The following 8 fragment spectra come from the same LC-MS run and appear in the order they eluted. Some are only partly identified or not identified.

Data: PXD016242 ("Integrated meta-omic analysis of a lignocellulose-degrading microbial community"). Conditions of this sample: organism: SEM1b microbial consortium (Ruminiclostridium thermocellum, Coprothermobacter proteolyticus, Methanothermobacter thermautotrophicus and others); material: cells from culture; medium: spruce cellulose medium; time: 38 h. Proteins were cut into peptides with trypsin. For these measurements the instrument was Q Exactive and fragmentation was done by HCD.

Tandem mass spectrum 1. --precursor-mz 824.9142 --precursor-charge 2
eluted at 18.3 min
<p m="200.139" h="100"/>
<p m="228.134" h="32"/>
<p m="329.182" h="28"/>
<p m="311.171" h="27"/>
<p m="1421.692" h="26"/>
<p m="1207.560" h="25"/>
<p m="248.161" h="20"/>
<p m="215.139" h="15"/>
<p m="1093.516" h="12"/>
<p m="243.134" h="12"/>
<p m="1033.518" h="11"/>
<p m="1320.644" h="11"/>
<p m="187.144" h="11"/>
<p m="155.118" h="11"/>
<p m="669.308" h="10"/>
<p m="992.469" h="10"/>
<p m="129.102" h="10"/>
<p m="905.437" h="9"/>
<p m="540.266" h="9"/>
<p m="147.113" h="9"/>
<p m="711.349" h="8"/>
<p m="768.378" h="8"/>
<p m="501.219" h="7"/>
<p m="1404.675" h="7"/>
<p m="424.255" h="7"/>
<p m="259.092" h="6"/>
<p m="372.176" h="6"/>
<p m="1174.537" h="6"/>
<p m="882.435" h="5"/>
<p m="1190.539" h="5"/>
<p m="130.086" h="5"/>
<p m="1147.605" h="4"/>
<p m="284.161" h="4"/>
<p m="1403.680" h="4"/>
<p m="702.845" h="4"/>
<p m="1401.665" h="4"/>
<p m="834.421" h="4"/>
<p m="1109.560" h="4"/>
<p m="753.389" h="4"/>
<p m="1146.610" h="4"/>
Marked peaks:
147.113	y1
834.421	y7
1033.518	y9
1146.610	y10
1404.675	y12
702.845	y12(2+)
243.134	b2
372.176	b3
501.219	b4
129.102	y1-H2O
130.086	y1-NH3
215.139	a2
1147.605	y10 isotope
Likeliest peptide: IEEEIAQLDDSEKK with an M+2 precursor (prob. 0.85)
Modifications: none; Chemical formula: C69H115N17O29; Protein: Ribosome-binding ATPase YchF (engD, L7VN22); Position in protein: 241-254; Organism: Thermoclostridium stercorarium; Order not shown by the fragments: I1-E2, A6-Q7, L8-K13

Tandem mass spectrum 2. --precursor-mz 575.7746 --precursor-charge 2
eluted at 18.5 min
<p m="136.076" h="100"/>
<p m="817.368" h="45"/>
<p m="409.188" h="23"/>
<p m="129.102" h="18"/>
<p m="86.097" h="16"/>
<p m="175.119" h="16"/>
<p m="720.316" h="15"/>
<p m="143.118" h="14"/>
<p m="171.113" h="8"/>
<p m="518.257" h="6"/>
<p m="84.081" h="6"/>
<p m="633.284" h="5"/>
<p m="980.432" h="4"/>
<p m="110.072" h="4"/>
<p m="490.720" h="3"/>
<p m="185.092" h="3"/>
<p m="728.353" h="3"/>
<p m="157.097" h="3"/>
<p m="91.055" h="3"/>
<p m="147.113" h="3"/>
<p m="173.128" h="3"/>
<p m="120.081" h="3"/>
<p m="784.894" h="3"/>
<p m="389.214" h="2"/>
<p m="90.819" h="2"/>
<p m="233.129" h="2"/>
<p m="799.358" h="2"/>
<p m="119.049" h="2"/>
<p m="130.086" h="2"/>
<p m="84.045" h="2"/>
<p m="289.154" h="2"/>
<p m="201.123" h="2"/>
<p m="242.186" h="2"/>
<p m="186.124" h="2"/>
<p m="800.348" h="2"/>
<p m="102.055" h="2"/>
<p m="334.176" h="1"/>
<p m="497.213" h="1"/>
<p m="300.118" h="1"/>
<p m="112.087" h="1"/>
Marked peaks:
175.119	y1
389.214	y3
720.316	y6
817.368	y7
409.188	y7(2+)
980.432	y8
490.720	y8(2+)
171.113	b2
334.176	b3
518.257	b5
633.284	b6
799.358	y7-H2O
800.348	y7-NH3
143.118	a2
157.097	internal PS-CO
185.092	internal PS
300.118	internal PSD
84.045	Imm-E-H2O
86.097	Imm-L/I
102.055	Imm-E
112.087	Imm-R-NH3
136.076	Imm-Y
Likeliest peptide: GLYPSDEVDR (prob. 0.99)
Modifications: none; Chemical formula: C49H75N13O19; Protein: Alanine racemase (alr, L7VMM1); Position in protein: 241-250; Organism: Thermoclostridium stercorarium; Specificity: one end was not made by the enzyme; Order not shown by the fragments: G1-L2, V8-D9

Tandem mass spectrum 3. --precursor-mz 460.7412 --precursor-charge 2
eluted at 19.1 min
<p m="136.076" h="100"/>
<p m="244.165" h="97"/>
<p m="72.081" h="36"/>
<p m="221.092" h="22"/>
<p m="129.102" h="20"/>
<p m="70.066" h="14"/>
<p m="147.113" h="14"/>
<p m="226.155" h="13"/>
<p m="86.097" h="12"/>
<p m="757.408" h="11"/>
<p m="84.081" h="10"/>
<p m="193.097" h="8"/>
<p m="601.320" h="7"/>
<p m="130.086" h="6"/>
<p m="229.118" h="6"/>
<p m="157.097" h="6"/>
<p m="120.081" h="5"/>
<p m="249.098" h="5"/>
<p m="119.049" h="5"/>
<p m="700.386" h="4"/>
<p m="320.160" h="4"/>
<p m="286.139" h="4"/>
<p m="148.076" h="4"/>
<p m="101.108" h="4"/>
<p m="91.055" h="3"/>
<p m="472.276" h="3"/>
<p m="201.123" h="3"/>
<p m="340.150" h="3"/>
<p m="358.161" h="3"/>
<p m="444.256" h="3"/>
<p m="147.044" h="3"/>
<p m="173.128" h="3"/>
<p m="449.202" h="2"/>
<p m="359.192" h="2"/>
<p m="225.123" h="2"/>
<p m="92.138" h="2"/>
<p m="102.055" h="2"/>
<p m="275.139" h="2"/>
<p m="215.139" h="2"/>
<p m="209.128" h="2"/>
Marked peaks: -
Likeliest peptide: not identified

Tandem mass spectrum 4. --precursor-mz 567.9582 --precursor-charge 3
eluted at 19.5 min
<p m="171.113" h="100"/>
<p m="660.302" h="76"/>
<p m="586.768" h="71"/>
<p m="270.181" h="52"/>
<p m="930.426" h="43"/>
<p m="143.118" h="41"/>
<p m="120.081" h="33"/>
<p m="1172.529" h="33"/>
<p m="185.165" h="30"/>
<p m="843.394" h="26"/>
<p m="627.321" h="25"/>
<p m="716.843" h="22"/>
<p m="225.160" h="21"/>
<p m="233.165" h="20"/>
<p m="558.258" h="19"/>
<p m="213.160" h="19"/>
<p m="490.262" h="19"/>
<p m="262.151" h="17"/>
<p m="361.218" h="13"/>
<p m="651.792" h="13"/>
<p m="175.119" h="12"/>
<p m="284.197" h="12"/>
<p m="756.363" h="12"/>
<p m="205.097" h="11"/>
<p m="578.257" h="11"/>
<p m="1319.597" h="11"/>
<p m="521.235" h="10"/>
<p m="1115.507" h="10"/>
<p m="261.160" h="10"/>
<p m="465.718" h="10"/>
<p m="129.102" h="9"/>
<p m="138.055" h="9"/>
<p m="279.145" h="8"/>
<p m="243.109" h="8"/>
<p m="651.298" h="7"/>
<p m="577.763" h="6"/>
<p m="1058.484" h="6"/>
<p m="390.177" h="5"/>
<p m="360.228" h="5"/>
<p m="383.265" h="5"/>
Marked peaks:
175.119	y1
262.151	y2
361.218	y3
490.262	y4
627.321	y5
756.363	y6
843.394	y7
930.426	y8
465.718	y8(2+)
1058.484	y9
1115.507	y10
558.258	y10(2+)
1172.529	y11
586.768	y11(2+)
1319.597	y12
660.302	y12(2+)
716.843	y13(2+)
213.160	b2
270.181	b3
383.265	b4
521.235	y9-NH3(2+)
577.763	y11-H2O(2+)
578.257	y11-NH3(2+)
651.298	y12-H2O(2+)
651.792	y12-NH3(2+)
185.165	a2
143.118	internal LG-CO
171.113	internal LG
205.097	internal FG
233.165	internal IF-CO
243.109	internal GGQ
261.160	internal IF
284.197	internal LGI
390.177	internal FGGQ
120.081	Imm-F
Likeliest peptide: VLGIFGGQSSEHEVSR (prob. 0.75)

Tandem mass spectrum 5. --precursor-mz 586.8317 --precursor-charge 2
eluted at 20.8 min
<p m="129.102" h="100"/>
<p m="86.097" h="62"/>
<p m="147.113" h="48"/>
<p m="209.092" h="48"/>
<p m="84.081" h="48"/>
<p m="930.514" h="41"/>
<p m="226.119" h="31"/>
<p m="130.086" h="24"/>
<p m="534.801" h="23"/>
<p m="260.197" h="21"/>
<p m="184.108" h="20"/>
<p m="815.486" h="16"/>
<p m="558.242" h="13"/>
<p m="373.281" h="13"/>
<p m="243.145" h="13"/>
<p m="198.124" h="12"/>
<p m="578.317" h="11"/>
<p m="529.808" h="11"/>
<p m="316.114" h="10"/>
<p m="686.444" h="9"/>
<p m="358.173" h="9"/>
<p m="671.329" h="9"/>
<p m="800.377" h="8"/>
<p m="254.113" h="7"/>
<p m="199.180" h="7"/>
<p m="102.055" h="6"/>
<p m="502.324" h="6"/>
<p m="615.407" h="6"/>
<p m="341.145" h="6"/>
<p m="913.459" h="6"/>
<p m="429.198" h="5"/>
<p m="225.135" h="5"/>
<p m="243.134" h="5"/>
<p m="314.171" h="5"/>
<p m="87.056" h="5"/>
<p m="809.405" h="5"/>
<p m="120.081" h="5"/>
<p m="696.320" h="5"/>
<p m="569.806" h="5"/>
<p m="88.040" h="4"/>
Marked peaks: -
Likeliest peptide: unidentified

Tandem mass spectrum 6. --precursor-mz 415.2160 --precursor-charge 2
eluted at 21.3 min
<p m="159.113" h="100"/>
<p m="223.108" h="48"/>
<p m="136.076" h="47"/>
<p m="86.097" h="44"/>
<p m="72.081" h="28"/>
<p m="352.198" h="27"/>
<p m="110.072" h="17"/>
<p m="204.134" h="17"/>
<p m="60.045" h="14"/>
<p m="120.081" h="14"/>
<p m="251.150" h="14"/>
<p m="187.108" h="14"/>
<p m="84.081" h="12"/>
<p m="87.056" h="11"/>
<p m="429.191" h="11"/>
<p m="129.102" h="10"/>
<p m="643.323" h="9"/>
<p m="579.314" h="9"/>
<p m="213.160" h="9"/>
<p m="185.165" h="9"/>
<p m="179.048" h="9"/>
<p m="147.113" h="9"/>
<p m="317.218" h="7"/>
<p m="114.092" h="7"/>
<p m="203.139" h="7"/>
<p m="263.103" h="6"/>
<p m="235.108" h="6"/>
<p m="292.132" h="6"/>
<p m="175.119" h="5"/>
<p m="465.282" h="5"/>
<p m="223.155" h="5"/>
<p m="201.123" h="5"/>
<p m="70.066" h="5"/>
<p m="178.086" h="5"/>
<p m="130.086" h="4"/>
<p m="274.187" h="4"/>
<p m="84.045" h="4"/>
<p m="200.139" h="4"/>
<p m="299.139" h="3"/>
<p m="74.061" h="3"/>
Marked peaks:
179.048	y1
292.132	y2
429.191	y3
643.323	y5
187.108	b2
60.045	a1
159.113	a2
201.123	internal VT
223.155	internal LH-CO
251.150	internal LH
352.198	internal TLH
465.282	internal TLHI
72.081	Imm-V
74.061	Imm-T
86.097	Imm-L/I
110.072	Imm-H
Likeliest peptide: SVTLHIC[Carbamidomethyl] (prob. 0.45)

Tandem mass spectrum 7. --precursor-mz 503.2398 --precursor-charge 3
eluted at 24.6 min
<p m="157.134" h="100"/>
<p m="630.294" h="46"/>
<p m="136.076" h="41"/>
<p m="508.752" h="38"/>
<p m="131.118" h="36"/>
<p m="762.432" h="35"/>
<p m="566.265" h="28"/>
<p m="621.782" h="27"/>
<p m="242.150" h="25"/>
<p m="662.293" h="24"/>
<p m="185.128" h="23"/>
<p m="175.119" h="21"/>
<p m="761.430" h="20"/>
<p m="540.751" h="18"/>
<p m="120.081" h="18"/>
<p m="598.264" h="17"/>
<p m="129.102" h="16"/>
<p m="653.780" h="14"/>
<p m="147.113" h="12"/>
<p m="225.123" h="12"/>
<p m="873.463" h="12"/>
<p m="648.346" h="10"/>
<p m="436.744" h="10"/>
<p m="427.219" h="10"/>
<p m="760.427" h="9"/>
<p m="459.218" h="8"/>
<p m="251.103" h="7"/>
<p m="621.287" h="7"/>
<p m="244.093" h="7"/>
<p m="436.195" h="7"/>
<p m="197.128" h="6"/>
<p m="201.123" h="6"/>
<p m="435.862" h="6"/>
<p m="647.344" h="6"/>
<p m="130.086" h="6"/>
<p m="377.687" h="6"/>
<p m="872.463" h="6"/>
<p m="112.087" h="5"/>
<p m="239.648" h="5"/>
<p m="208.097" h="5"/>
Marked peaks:
175.119	y1
239.648	y3(2+)
377.687	y5(2+)
459.218	y6(2+)
540.751	y7(2+)
598.264	y8(2+)
662.293	y9(2+)
185.128	b2
427.219	y6-CH4SO(2+)
508.752	y7-CH4SO(2+)
566.265	y8-CH4SO(2+)
630.294	y9-CH4SO(2+)
653.780	y9-NH3(2+)
157.134	a2
242.150	internal LQ
244.093	internal QD
112.087	Imm-R-NH3
120.081	Imm-F
136.076	Imm-Y
Likeliest peptide: ALQDYYM[Oxidation]EFRR (prob. 0.99)
Modifications: oxidation on M7; Chemical formula: C67H98N18O20S; Protein: Pyruvate synthase subunit PorA (Pyruvate oxidoreductasealpha chain) (POR) (Pyruvic-ferredoxin oxidoreductase subunit alpha) (COPRO5265_1197, B5Y9Q8); Position in protein: 212-222; Organism: Coprothermobacter proteolyticus; Specificity: one end was not made by the enzyme; Order not shown by the fragments: A1-L2, M7-E8, F9-R10

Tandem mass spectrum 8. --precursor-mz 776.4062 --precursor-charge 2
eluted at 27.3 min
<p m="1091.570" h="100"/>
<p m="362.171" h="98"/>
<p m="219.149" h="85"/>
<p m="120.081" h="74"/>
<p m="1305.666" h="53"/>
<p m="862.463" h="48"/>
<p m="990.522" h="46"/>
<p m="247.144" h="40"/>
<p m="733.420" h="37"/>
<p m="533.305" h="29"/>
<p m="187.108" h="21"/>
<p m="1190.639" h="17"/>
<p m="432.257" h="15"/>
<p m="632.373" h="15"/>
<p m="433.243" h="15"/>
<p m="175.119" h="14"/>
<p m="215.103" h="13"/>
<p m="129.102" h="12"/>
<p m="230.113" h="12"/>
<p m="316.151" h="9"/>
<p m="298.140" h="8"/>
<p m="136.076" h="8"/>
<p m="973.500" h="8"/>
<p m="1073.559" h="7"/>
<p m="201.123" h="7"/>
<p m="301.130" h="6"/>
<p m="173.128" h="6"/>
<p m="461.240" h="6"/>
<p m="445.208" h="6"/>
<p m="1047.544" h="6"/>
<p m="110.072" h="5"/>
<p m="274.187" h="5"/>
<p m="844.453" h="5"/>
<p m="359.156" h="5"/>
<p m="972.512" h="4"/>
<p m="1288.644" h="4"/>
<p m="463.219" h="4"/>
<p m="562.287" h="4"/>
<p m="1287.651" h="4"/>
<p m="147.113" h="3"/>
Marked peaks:
175.119	y1
274.187	y2
432.257	y4
533.305	y5
632.373	y6
733.420	y7
862.463	y8
990.522	y9
1091.570	y10
1190.639	y11
1305.666	y12
247.144	b2
362.171	b3
461.240	b4
562.287	b5
844.453	y8-H2O
972.512	y9-H2O
973.500	y9-NH3
1073.559	y10-H2O
1287.651	y12-H2O
1288.644	y12-NH3
219.149	a2
433.243	a4
173.128	internal VT-CO
187.108	internal VD-CO
201.123	internal VT
215.103	internal VD
230.113	internal TQ
298.140	internal DVT-H2O
316.151	internal DVT
359.156	internal TQE
120.081	Imm-F
Likeliest peptide: FVDVTQETVTGTVR (prob. 0.99)
Modifications: none; Chemical formula: C67H110N18O24; Protein: Argininosuccinate synthase (argG, A3DBU1); Position in protein: 330-343; Organism: Acetivibrio thermocellus; Specificity: one end was not made by the enzyme; Order not shown by the fragments: F1-V2, G11-T12